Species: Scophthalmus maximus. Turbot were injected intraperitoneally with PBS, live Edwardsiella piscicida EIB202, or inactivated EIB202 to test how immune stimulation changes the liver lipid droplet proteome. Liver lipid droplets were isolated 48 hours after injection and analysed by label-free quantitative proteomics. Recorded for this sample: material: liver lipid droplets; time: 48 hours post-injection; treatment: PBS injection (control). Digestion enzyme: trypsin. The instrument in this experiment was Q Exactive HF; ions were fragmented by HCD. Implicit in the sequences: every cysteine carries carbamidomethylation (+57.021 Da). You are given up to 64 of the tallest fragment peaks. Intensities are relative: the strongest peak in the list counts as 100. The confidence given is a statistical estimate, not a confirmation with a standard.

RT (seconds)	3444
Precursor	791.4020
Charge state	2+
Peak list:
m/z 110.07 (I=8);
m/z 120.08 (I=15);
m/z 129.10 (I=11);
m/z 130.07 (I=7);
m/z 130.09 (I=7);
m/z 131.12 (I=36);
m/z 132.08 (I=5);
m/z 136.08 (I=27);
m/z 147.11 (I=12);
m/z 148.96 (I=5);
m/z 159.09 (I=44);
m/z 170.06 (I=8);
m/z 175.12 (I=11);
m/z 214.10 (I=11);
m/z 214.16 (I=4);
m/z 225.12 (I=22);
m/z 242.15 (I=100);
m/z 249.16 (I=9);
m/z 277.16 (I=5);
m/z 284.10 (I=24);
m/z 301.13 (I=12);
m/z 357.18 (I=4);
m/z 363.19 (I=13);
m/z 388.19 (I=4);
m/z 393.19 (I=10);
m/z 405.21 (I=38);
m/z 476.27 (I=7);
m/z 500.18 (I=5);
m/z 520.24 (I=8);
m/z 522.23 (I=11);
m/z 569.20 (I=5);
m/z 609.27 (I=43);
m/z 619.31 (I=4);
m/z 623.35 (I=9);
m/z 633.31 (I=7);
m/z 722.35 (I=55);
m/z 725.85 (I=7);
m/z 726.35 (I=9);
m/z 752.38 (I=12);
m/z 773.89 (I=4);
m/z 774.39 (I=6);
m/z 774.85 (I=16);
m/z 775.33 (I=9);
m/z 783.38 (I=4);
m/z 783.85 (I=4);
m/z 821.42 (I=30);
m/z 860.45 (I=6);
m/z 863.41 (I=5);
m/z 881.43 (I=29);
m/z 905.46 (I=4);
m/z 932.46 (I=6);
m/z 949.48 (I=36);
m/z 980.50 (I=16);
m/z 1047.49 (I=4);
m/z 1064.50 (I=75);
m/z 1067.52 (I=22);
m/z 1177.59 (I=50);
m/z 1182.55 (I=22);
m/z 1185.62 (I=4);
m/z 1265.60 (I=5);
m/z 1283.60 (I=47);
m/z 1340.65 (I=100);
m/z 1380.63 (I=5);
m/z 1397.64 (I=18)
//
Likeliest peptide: LQYLDQVISESMR
How sure: 99%
Mods: none; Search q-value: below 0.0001; Precursor neutral mass: 1580.789 Da; Order taken from the database: L1-Q2, S11-M12
Peak annotations:
136.08 immonium Y
175.12 y1
214.16 a2
225.12 b2-17
242.15 b2
249.16 int. YL-28
277.16 int. YL
357.18 int. LDQ
388.19 b3-17
393.19 y3
405.21 b3
520.24 int. QYLD
522.23 y4
609.27 y5
722.35 y6
725.85 y12-18^2+
726.35 y12-17^2+
821.42 y7
860.45 b7
932.46 y8-17
949.48 y8
1047.49 y9-17
1064.50 y9
1177.59 y10
1340.65 y11
Likely co-fragmented peptide: WNTDSVEEFLSEK, charge 2, m/z 792.36; its peaks: y1 147.11, b2 301.13, y3 363.19, y4 476.27, y6 752.38, y7 881.43, y8 980.50, y9 1067.52, y10 1182.55, y11 1283.60, y12 1397.64